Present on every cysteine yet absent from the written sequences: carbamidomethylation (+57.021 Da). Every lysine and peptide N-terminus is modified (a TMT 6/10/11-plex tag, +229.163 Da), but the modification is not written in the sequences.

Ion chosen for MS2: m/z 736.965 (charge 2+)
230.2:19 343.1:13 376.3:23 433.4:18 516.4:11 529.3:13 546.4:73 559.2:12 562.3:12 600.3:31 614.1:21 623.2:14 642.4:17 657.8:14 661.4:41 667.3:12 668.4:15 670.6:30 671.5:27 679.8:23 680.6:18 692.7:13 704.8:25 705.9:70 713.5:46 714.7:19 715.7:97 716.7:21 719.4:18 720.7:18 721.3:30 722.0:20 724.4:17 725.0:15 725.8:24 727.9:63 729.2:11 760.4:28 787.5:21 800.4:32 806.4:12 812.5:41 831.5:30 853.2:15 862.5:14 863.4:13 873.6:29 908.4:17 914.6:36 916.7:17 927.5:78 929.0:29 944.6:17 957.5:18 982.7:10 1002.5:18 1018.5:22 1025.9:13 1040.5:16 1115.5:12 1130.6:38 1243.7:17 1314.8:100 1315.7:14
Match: LGAEIVDLGK (prob. 99%)
Molecular formula: C61[13C]8H119N13[15N]2O19
Theoretical neutral mass: 1471.9016 Da
Matched intensity: 33%
Bond coverage: 8 of 9
From protein: Dual-action ribosomal maturation protein DarP (darP, P0A8X1)
Organism: Escherichia coli
Observed mass: 1471.915 Da
Order taken from the database: G2-A3
Interpreted peaks:
343.1: b1
376.3: y1
433.4: y2
546.4: y3
600.3: b4
661.4: y4
713.5: b5
727.9: prec-H2O²⁺
760.4: y5
812.5: b6
873.6: y6
927.5: b7
1002.5: y7
1040.5: b8
1130.6: y9

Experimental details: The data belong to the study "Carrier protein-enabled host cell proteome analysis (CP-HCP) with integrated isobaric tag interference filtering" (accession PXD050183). Sample: Escherichia coli. Recorded for this sample: strain: DH5-alpha; material: cell lysate digest; medium: LB broth. Proteins were proteolysed with trypsin. Spectra were acquired by CID fragmentation; the instrument was Orbitrap Fusion. The fragment scans are low resolution (about ±0.5 m/z).